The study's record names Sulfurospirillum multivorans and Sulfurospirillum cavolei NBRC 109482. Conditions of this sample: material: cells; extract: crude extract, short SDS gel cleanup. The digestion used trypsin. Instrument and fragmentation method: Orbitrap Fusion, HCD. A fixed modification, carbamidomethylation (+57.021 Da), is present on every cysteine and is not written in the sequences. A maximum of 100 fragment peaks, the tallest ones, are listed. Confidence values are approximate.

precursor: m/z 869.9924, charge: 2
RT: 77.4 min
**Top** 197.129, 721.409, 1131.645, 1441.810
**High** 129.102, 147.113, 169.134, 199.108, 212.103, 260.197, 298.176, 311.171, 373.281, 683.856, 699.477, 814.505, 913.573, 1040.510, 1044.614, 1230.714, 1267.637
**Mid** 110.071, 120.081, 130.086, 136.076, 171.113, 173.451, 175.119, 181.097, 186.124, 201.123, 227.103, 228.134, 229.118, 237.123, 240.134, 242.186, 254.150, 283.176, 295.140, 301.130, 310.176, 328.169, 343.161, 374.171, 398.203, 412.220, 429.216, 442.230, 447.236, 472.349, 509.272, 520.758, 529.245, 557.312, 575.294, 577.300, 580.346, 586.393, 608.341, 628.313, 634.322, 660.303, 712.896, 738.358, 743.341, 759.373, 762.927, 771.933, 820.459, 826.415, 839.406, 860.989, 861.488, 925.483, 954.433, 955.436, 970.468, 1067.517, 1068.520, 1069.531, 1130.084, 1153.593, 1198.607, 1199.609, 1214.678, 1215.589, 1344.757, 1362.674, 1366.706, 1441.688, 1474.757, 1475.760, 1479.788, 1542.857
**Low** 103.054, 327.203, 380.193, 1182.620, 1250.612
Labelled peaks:
147.11 → y1
260.20 → y2
373.28 → y3
472.35 → y4
586.39 → y5
699.48 → y6
814.51 → y7
913.57 → y8
1044.61 → y9
1131.65 → y10
1230.71 → y11
1344.76 → y12
1441.81 → y13
721.41 → y13^2
1542.86 → y14
771.93 → y14^2
820.46 → y15^2
197.13 → b2
298.18 → b3
509.27 → b5
608.34 → b6
826.42 → b8
925.48 → b9
1040.51 → b10
1153.59 → b11
1267.64 → b12
1366.71 → b13
1479.79 → b14
129.10 → y1-H2O
130.09 → y1-NH3
242.19 → y2-H2O
712.90 → y13-NH3^2
762.93 → y14-H2O^2
1250.61 → b12-NH3
169.13 → a2
580.35 → a6
860.99 → p-H2O^2
861.49 → p-NH3^2
171.11 → int(PT-CO)
181.10 → int(PT-H2O)
199.11 → int(PT)
201.12 → int(DL-CO)
212.10 → int(PN)
228.13 → int(LN)
229.12 → int(DL)
311.17 → int(PNV)
327.20 → int(LNV)
343.16 → int(DLN)
398.20 → int(PNVS)
412.22 → int(TPNV)
442.23 → int(VDLN)
529.25 → int(PNVSM)
628.31 → int(PNVSMV)
First choice: VPTPNVSMVDLNVLLK - 99%
Modifications: none
Elemental formula: C78H135N19O23S
Monoisotopic mass: 1737.9699 Da
Precursor mass error: +0.2 ppm
Matched intensity: 75%
Taxon: Sulfurospirillum multivorans
Order not fixed by the main ion series: none